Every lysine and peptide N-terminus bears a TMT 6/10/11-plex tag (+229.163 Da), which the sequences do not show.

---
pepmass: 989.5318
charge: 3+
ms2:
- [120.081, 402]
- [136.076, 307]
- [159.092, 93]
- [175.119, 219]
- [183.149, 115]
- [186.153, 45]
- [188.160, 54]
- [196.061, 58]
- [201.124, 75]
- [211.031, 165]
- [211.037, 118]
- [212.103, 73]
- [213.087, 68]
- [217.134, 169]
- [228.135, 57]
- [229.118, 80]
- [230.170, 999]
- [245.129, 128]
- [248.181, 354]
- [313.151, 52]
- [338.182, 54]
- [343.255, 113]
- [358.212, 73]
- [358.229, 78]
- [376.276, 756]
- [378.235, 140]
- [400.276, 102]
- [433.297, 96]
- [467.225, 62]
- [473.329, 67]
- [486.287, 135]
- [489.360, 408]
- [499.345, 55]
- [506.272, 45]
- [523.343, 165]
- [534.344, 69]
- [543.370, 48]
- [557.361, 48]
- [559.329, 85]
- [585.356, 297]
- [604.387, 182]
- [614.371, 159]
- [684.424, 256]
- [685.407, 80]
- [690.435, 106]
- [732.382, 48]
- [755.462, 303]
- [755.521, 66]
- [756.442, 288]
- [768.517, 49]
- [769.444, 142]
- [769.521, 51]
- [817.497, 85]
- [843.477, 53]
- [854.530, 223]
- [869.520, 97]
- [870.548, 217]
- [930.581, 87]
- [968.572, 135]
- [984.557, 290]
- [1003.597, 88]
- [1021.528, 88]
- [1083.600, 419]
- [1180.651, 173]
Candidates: {"GAQVVAVNDPFIALDYM(+15.99)VYMFK with an M+1 precursor": 0.50, "GAQVVAVNDPFIALDYMVYM(+15.99)FK with an M+1 precursor": 0.40}
The doubt is over which residue is modified.
Fragment assignments, assuming the first: imm. F 120.081, imm. Y 136.076, whole tag 230.170, int(PFI) 358.212, b2 358.229, y1 376.276, b3 486.287, y2 523.343, a4 557.361, b4 585.356, b5 684.424, b6 755.462, b7 854.530, b8 968.572, b9 1083.600, b10 1180.651

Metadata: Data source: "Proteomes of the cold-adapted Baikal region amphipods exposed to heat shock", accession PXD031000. Conditions of this sample: organism: Eulimnogammarus verrucosus; material: whole body; mixed conditions: heat shock (24.6 °C, 24 h), control 6 °C before and after exposition, pooled reference. The proteins underwent trypsin digestion. Instrument = Q Exactive. The software merged each recognised isotope cluster into one peak at charge 1.